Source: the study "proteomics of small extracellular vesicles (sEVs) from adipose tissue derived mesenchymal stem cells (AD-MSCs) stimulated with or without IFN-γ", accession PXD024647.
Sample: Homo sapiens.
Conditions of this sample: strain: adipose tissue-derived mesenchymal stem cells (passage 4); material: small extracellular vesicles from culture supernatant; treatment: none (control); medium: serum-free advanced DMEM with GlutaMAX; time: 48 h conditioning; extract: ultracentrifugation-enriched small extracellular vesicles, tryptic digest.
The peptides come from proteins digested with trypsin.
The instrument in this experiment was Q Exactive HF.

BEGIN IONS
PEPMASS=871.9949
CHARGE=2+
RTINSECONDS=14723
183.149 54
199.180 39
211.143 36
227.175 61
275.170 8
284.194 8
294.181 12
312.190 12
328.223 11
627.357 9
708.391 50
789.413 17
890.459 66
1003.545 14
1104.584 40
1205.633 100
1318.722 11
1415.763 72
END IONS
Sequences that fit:
1. LLTPITTLTSE(cam)QIQK - 0.70
2. something else - 0.30
Observed mass: 1741.975 Da
Ion assignments:
183.149 → int. PI-CO
199.180 → a2+
211.143 → int. PI
227.175 → b2+
275.170 → y2+
294.181 → int. LTP-H2O
312.190 → int. LTP
328.223 → b3+
708.391 → y12++
789.413 → y6+
890.459 → y7+
1003.545 → y8+
1104.584 → y9+
1205.633 → y10+
1318.722 → y11+
1415.763 → y12+